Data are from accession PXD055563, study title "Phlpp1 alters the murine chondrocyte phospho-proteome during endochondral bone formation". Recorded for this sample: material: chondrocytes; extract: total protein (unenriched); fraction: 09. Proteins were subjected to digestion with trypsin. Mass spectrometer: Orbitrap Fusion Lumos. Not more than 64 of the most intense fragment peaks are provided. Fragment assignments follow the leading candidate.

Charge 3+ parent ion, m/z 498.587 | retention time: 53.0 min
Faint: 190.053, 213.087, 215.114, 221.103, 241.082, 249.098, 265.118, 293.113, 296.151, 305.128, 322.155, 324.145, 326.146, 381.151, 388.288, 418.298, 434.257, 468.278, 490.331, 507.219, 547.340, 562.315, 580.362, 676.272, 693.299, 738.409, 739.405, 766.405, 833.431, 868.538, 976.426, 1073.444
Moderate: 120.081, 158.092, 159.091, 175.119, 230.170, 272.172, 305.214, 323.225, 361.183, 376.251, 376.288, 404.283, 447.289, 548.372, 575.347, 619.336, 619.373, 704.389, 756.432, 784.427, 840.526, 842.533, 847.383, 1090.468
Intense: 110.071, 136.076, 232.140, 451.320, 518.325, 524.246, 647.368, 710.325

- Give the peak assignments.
  y1 +R: 175.119
y2 +G: 232.140
y3 +E: 361.183
y4 +Y: 524.246
y5 +W: 710.325
y6 +H: 847.383
y7 +E: 976.426
y7+++: 326.146
y8 +N: 1090.468
b1 +(+304.21)-V: 404.283
b2 +N: 518.325
b3 +E: 647.368
b4 +H: 784.427
y1-NH3: 158.092
y2-NH3: 215.114
y4-NH3: 507.219
y5-NH3: 693.299
y8-NH3: 1073.444
a1: 376.288
a2: 490.331
a3: 619.373
a4: 756.432
int(YE-CO): 265.118
int(YE): 293.113
int(HW-CO): 296.151
int(HW): 324.145
int(NEH): 381.151
immonium H: 110.071
immonium Y: 136.076
immonium W: 159.091
tag ion: 305.214

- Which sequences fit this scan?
  (+304.21)-VNEHWYEGR
Posterior probability: 0.99